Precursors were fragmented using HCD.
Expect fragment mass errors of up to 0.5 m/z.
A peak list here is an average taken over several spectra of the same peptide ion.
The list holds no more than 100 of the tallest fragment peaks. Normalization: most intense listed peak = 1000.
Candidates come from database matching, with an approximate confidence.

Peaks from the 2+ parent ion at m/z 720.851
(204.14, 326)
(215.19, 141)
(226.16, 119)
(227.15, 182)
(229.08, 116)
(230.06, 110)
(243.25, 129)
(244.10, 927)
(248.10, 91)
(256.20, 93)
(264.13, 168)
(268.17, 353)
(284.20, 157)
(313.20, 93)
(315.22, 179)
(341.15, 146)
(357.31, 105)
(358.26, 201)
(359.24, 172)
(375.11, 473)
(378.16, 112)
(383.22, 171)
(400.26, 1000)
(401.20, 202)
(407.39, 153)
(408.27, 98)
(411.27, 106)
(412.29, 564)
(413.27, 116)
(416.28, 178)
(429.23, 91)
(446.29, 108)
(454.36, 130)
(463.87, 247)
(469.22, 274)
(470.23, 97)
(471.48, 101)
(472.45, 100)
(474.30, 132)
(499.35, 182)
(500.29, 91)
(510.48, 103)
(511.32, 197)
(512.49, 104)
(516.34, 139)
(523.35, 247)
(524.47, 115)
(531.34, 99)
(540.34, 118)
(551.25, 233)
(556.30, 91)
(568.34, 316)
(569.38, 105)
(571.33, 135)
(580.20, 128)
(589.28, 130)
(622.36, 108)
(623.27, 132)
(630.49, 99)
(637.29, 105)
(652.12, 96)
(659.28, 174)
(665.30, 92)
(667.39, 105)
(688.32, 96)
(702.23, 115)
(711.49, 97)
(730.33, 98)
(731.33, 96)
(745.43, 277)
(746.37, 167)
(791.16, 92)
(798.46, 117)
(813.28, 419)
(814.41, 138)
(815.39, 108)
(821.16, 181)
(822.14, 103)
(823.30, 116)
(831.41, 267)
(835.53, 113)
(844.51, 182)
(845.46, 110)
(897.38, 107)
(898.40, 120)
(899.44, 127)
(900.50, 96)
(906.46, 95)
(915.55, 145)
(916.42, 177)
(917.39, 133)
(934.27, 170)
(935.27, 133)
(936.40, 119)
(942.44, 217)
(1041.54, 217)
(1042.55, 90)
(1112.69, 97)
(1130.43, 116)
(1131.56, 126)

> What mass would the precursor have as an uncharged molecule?
In daltons, 1439.687, from (m/z − 1.00728) × 2.

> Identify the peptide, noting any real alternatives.
DQMVGPWQVPVAN 99%

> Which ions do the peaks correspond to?
204.14 -> y2, 226.16 -> b2-H2O, 227.15 -> b2-NH3, 244.10 -> b2, 375.11 -> b3, 383.22 -> y4-NH3, 400.26 -> y4, 401.20 -> y4 M+1, 474.30 -> b4, 499.35 -> y5, 531.34 -> b5, 813.28 -> y7, 942.44 -> b8, 1041.54 -> b9, 1042.55 -> b9 M+1

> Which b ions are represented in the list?
b2, b3, b4, b5, b8 and b9.

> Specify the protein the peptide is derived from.
Phosphoribosylformylglycinamidine synthase (purL, P15254), residues 667 to 679.

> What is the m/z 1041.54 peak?
The m/z 1041.54 peak is b9, meaning the first 9 residues (DQMVGPWQV), charge 1+.

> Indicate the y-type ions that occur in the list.
y2, y4, y5 and y7.